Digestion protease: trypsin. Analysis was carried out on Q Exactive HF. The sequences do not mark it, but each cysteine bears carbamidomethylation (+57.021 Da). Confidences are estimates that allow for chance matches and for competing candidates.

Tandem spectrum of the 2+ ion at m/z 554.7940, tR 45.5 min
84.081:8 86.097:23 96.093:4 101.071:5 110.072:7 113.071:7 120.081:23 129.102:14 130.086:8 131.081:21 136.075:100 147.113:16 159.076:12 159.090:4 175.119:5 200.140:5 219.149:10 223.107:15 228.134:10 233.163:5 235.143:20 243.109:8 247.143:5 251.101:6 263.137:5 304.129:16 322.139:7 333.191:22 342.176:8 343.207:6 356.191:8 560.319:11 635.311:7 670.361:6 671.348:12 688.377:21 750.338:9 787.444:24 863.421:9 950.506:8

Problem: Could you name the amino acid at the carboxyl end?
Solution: Lysine [K].

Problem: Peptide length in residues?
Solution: Length: 9 residues.

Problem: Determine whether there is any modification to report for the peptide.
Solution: The answer is no.

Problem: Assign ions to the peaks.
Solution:
147.113 → y1 +K
333.191 → y2 +W
560.319 → y4 +NI
688.377 → y5 +Q
787.444 → y6 +V
950.506 → y7 +Y
159.076 → b2 +AS
322.139 → b3 +Y
129.102 → y1-H2O
130.086 → y1-NH3
671.348 → y5-NH3
304.129 → b3-H2O
131.081 → a2
200.140 → internal-VQ-CO
223.107 → internal-SY-CO
228.134 → internal-VQ
235.143 → internal-YV-CO
243.109 → internal-QN
251.101 → internal-SY
263.137 → internal-YV
342.176 → internal-VQN
356.191 → internal-QNI
84.081 → Imm-K-NH3
86.097 → Imm-L/I
101.071 → Imm-Q
136.075 → Imm-Y
159.090 → Imm-W

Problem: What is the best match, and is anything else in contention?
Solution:
  ASYVQNIWK (0.99)